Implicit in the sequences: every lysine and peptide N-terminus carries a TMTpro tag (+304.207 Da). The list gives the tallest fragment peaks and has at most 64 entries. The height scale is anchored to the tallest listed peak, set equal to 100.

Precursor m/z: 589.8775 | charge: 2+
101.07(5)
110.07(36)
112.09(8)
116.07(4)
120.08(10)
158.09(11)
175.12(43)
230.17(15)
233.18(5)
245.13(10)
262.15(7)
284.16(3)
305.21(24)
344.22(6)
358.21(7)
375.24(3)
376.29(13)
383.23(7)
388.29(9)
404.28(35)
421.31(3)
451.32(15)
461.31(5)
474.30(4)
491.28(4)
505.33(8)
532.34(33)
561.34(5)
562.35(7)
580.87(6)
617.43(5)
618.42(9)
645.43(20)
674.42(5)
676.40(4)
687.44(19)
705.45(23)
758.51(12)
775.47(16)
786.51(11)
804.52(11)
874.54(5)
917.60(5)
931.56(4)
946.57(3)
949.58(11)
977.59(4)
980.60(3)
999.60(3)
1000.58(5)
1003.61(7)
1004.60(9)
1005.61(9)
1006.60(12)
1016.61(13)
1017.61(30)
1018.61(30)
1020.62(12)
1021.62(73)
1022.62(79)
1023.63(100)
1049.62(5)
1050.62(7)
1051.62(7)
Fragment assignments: Imm-R-NH3 (112.09), y1-NH3+ (158.09), y1+ (175.12), y2-NH3+ (245.13), y2+ (262.15), tag ion (305.21), y3-NH3+ (358.21), y3+ (375.24), a1+ (376.29), b1+ (404.28), y4+ (474.30), b2+ (505.33), y5+ (561.34), prec-H2O++ (580.87), b3+ (618.42), y6+ (674.42), b4-H2O+ (687.44), b4+ (705.45), y7+ (775.47), b5-H2O+ (786.51), b5+ (804.52), b6+ (917.60)
Potential peptides:
#1 VTLSVLSR - high, 99%
Mods: only the fixed ones
Molecular formula: C46[13C]7H96N12[15N]2O15
Calculated monoisotopic mass: 1177.7355 Da
Matched intensity: 31%
Backbone bonds with an ion: 7 of 7
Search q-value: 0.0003
Residues the ladder does not order: none

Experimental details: Source organism: Mus musculus. Sample details: material: heart tissue; fraction: 31. The peptides come from proteins digested with trypsin. Data were collected with HCD fragmentation on Q Exactive HF.